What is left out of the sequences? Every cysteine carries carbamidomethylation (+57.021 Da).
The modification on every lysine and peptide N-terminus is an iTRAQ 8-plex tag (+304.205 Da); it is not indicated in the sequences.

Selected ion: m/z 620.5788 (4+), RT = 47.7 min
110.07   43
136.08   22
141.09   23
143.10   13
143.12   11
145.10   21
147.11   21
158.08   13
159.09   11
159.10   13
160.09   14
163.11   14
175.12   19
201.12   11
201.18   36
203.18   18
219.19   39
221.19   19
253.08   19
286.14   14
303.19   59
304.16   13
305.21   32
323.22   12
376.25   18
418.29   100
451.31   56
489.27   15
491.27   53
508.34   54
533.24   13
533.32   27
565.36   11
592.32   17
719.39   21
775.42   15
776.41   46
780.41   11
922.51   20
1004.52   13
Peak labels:
- y_1, 451.31
- y_2, 508.34
- y_6, 922.51
- b_1, 376.25
- b_2, 491.27
- b_4, 719.39
- b_5, 776.41
- b_7, 1004.52
- a_3, 592.32
- int. EVG, 286.14
- H immonium, 110.07
Interpretation: ADEVGIDVAM(ox)HVGEDLGK
Confidence: good
Not ruled out: ADEVGIDVAMH(ox)VGEDLGK [speculative]
Modifications: oxidation on M10
Molecular formula: C92[13C]14H175N27[15N]2O36S
Bonds covered: 8 of 17
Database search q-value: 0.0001
Precursor neutral mass: 2478.286 Da

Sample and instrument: Source species: Penaeus vannamei. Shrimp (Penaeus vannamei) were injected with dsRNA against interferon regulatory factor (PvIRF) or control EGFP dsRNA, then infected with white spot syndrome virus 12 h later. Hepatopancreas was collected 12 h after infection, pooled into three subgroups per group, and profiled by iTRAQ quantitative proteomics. Conditions of this sample: material: hepatopancreas; treatment: white spot syndrome virus infection; time: 12 h post infection. Proteolysis was carried out with trypsin. Measurements were performed with Q Exactive HF as the instrument.